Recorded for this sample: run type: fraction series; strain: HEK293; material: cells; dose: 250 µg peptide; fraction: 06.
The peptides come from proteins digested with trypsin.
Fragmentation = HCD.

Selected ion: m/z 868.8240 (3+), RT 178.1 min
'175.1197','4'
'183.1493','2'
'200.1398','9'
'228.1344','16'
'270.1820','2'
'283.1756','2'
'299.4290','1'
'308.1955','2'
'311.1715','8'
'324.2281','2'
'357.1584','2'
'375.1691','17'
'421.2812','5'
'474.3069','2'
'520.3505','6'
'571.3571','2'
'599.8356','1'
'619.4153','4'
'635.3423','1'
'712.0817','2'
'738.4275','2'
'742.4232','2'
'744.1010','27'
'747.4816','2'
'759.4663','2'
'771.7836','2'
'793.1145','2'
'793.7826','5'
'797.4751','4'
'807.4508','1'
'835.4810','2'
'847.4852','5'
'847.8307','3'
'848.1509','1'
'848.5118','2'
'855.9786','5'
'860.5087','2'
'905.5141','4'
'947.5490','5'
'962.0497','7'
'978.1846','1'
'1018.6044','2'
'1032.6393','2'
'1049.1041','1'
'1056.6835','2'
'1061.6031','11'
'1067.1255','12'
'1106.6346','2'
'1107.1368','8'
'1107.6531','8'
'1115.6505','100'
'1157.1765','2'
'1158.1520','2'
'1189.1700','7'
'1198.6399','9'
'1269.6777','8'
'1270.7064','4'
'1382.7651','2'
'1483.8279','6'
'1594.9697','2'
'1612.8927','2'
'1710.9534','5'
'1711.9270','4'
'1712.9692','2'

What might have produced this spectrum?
{"NLM[Oxidation]PPLLVVQTLAHNSTATLSVIR": 0.99}

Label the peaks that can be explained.
175.1197 y1, 474.3069 y4, 759.4663 y7, 860.5087 y8, 947.5490 y9, 1061.6031 y10, 1198.6399 y11, 599.8356 y11^2+, 1269.6777 y12, 635.3423 y12^2+, 1382.7651 y13, 1483.8279 y14, 742.4232 y14^2+, 1710.9534 y16, 855.9786 y16^2+, 905.5141 y17^2+, 962.0497 y18^2+, 1018.6044 y19^2+, 1067.1255 y20^2+, 1115.6505 y21^2+, 744.1010 y21^3+, 1189.1700 y22^2+, 793.1145 y22^3+, 228.1344 b2, 375.1691 b3, 1106.6346 y21-H2O^2+, 1107.1368 y21-NH3^2+, 1157.1765 y22-CH4SO^2+, 311.1715 b3-CH4SO, 357.1584 b3-H2O, 200.1398 a2, 847.4852 precursor-CH4SO^3+, 308.1955 PPL internal, 324.2281 PLL internal, 421.2812 PPLL internal, 520.3505 PPLLV internal, 619.4153 PPLLVV internal